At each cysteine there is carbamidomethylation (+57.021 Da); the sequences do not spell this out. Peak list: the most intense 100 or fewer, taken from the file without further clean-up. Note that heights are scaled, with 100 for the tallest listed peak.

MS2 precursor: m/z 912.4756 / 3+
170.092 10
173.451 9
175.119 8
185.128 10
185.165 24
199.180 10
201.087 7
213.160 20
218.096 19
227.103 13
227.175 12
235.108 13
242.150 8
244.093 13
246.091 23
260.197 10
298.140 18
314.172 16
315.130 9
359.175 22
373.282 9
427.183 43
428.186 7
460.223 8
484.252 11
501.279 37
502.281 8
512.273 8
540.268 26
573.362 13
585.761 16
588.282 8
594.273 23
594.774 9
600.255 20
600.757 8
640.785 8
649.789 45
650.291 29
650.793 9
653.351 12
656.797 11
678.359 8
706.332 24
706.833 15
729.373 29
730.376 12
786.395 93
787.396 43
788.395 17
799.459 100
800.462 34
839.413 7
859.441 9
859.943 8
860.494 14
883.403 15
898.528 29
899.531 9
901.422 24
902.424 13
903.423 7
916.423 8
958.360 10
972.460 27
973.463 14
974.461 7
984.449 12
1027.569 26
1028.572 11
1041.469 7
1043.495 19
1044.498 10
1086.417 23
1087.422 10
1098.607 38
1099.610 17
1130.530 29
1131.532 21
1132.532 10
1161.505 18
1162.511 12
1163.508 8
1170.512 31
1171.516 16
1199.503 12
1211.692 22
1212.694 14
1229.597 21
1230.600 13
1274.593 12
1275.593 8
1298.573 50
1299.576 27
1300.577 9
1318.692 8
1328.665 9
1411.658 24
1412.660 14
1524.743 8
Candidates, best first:
  VLGMDHTETGEQLLLAEVPEAEILK 99%
Modified residues: none | Theoretical neutral mass: 2734.4099 Da | Error: -1.8 ppm | Share of listed intensity explained: 49% | Cleavages seen: 16 of 24 | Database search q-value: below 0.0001 | Protein's organism: Fusobacterium nucleatum
Identified fragments: 799.459: y(7) | 1298.573: b(12) | 649.789: b(12)^2 | 427.183: int(PEAE) | 1098.607: y(10) | 800.462: y(7) iso1 | 1170.512: b(11) | 650.291: b(12)^2 iso1 | 898.528: y(8) | 1299.576: b(12) iso1 | 540.268: int(PEAEI) | 1027.569: y(9) | 1411.658: b(13) | 706.332: b(13)^2 | 185.165: a(2) | 1211.692: y(11) | 213.160: b(2) | 298.140: int(PEA) | 1099.610: y(10) iso1 | 314.172: int(LAE) | 1171.516: b(11) iso1 | 585.761: b(11)^2 | 883.403: b(8) | 706.833: b(13)^2 iso1 | 1212.694: y(11) iso1 | 1412.660: b(13) iso1 | 573.362: y(5) | 984.449: b(9) | 653.351: int(PEAEIL) | 1028.572: y(9) iso1 | 260.197: y(2) | 899.531: y(8) iso1 | 315.130: int(GEQ) | 1300.577: b(12) iso2 | 373.282: y(3) | 650.793: b(12)^2 iso2 | 1318.692: y(24)^2 | 1524.743: b(14) | 640.785: b(12)-H2O^2 | 428.186: int(PEAE) iso1 | 1041.469: b(10)

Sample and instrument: The sample was taken from Fusobacterium nucleatum subsp. nucleatum ATCC 23726. The proteins underwent trypsin digestion. Instrument and fragmentation method: Orbitrap Fusion, HCD.